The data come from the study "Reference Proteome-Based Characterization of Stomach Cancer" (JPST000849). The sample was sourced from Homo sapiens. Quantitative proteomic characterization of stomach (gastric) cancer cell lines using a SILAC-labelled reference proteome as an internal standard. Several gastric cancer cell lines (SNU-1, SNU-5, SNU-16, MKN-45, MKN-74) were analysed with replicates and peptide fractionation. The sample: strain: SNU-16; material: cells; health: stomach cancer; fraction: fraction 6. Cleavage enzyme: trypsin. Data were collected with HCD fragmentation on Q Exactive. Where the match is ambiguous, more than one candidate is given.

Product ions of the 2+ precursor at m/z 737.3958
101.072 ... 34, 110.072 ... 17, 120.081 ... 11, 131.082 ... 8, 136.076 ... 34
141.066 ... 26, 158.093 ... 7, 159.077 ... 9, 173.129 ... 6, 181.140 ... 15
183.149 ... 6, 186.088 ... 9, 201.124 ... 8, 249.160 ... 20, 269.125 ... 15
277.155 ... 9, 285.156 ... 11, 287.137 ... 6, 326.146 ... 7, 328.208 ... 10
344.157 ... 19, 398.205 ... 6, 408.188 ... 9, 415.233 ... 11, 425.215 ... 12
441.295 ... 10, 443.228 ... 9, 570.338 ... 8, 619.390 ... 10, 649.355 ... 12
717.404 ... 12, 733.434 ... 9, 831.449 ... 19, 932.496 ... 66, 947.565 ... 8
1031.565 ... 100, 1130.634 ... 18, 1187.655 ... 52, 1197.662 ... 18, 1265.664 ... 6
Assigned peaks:
101.07	Imm-Q
120.08	Imm-F
131.08	a2
141.07	b2-H2O
158.09	int(QG-CO)
159.08	b2
173.13	int(VT-CO)
181.14	y1
186.09	int(QG)
201.12	int(VT)
269.13	b3-H2O
285.16	int(QGV)
287.14	b3
326.15	b4-H2O
328.21	y2
344.16	b4
415.23	a5
425.22	b5-H2O
441.30	y3
443.23	b5
570.34	y4
649.36	y11-H2O(2+)
717.40	y5
831.45	y6
932.50	y7
1031.57	y8
1130.63	y9
1187.66	y10
Proposed peptide: GTQGVVTNFEIFR(+6.02)
Est. probability: 99%
Modifications: a heavy SILAC label on R13
Calculated mass: 1472.7719 Da
Matched intensity: 78%
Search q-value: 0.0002
Protein match: Eukaryotic translation initiation factor 3 subunit B (EIF3B, P55884)
Location: 536-548
Measured neutral mass: 1472.777 Da
Order not shown by the fragments: G1-T2